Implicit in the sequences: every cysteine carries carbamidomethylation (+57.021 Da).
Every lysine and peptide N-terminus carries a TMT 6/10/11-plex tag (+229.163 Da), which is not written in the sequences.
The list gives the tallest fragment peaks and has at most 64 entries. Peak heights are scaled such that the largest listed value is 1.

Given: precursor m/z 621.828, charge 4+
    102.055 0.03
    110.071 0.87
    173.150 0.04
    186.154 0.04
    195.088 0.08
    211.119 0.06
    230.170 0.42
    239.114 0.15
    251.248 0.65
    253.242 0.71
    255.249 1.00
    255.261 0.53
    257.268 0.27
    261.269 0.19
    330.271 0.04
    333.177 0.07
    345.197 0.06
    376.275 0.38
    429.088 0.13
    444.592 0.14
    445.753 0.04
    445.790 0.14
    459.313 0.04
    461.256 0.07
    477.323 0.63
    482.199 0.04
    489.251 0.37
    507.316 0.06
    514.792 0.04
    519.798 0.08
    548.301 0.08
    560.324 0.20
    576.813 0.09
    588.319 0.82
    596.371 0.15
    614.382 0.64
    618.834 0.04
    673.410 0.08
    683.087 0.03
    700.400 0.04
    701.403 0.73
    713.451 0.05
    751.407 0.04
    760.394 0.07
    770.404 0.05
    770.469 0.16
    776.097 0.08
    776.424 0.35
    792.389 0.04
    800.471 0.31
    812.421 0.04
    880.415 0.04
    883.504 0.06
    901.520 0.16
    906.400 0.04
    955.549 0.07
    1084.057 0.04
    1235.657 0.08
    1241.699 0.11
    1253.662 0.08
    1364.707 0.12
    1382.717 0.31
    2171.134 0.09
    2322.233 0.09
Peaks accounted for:
376.28,y1
477.32,y2
614.38,y3
713.45,y4
770.47,y5
955.55,y7
792.39,y13 2+
345.20,b1
489.25,b3
588.32,b4
701.40,b5
800.47,b6
901.52,b7
519.80,b8 2+
548.30,b9 2+
576.81,b10 2+
1253.66,b11
1382.72,b12
459.31,y2-H2O
596.37,y3-H2O
760.39,y13-CH4SO 2+
883.50,b7-H2O
1235.66,b11-H2O
1364.71,b12-H2O
461.26,a3
560.32,a4
673.41,a5
195.09,int(HG)
211.12,int(TH-CO)
239.11,int(TH)
102.06,immonium E
110.07,immonium H
230.17,whole tag
First choice: DGSVLVTHGGTEM(+15.99)GQGVHTK
ID confidence: firm
Theoretical neutral mass: 2483.2844 Da

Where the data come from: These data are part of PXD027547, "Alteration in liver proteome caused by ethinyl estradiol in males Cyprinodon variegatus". Sample origin: Cyprinodon variegatus. The study asks how the synthetic estrogen ethinyl estradiol changes the liver proteome of adult male sheepshead minnow. Fish were exposed to 100 ng/L ethinyl estradiol or a DMSO solvent control for 7 days. Five pools per treatment, each of three fish, were labelled in one TMT10-plex set and split into 8 fractions. Sample conditions: run type: fraction series; material: liver; sex: male; TMT mix: 5 ethinyl estradiol 100 ng/L pools and 5 solvent control (DMSO) pools; time: 7 days exposure. The peptides come from proteins digested with trypsin. Tandem mass spectra were obtained on LTQ Orbitrap Elite.